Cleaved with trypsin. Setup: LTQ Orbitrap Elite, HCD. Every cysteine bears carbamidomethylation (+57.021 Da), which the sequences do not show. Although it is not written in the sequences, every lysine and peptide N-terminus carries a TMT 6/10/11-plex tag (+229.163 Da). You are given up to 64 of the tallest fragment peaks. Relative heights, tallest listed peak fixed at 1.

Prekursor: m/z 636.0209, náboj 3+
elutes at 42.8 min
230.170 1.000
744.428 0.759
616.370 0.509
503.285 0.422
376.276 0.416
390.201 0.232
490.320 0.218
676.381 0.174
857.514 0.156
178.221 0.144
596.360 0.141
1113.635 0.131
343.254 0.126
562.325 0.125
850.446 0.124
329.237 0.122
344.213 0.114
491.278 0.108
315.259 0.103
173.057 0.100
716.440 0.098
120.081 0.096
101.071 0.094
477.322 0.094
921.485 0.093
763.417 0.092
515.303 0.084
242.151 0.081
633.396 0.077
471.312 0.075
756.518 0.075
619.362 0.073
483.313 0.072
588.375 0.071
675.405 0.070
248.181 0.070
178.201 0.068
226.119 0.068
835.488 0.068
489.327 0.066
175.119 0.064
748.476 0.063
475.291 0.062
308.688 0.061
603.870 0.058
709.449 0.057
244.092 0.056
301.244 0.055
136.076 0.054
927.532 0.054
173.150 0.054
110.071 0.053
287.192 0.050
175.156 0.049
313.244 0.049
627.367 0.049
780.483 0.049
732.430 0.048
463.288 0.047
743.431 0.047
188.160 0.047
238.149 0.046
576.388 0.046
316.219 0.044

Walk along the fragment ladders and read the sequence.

Neutral precursor mass: 1905.041 Da, from m/z 636.0209 at charge 3+.

y ions, from the C-terminus, starting at water plus a proton (19.018):
y1 376.276: +357.258 = K(+229.16)
y2 490.320: +114.044 = N
y3 619.362: +129.042 = E
y4 676.381: +57.019 = G
y5 763.417: +87.036 = S
y6 850.446: +87.029 = S
y7 921.485: +71.039 = A
What remains between the final y ion and the whole peptide (MH+)? 984.56 = a stretch of undetermined residues

b ions, from the N-terminus, starting at a proton (1.007):
b1 390.201: +389.194 = C(+57.02) with the terminal +229.16
b2 503.285: +113.084 = L/I
b3 616.370: +113.085 = L/I
b4 744.428: +128.058 = Q
b5 857.514: +113.086 = L/I

Across the two ladders, b 857.514 to the complement of y 921.485: 128.06 = Q

The peptide CLLQIQASSGENK is the match, with a theoretical mass of 1905.040 Da. The steps do not tell L from I, so the letters chosen there are not shown by the ladders.

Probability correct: 99%
Peaks accounted for: 230.170 = tag ion; 744.428 = b4; 616.370 = b3; 503.285 = b2; 376.276 = y1; 390.201 = b1; 490.320 = y2; 676.381 = y4; 857.514 = b5; 850.446 = y6; 101.071 = imm. Q; 921.485 = y7; 763.417 = y5; 242.151 = internal LQ; 619.362 = y3; 588.375 = a3; 475.291 = a2; 244.092 = internal EN